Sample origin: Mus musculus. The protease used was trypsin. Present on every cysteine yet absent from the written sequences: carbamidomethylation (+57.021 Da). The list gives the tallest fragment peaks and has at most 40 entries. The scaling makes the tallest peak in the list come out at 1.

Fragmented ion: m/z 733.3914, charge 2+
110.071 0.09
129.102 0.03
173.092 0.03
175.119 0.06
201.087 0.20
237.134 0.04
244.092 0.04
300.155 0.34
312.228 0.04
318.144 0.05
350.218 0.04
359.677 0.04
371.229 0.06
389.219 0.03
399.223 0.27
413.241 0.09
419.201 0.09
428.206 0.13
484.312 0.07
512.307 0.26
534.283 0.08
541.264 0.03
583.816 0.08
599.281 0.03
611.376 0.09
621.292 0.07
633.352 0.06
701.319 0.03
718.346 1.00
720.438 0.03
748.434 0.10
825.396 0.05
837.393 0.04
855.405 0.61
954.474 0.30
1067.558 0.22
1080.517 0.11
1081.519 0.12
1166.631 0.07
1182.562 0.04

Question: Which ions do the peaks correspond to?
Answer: [(175.119, "y1 +R"), (621.292, "y7"), (718.346, "y8 +P"), (359.677, "y8++"), (855.405, "y9 +H"), (428.206, "y9++"), (954.474, "y10 +V"), (1067.558, "y11 +L"), (534.283, "y11++"), (1166.631, "y12 +V"), (583.816, "y12++"), (633.352, "y13++ +V"), (201.087, "b2 +AE"), (300.155, "b3 +V"), (399.223, "b4 +V"), (512.307, "b5 +L"), (611.376, "b6 +V"), (748.434, "b7 +H"), (701.319, "y8-NH3"), (837.393, "y9-H2O"), (419.201, "y9-H2O++"), (173.092, "a2"), (371.229, "a4"), (484.312, "a5"), (720.438, "a7"), (237.134, "internal VH"), (312.228, "internal VVL"), (350.218, "internal LVH"), (110.071, "imm. H")]

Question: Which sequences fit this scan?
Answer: AEVVLVHPGGGSTSR (99%)

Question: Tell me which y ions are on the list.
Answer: y1, y7, y8, y9, y10, y11, y12 and y13.

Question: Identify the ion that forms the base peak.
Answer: The ion observed at m/z 718.346 is y8. It represents the last 8 residues (PGGGSTSR), charge 1+.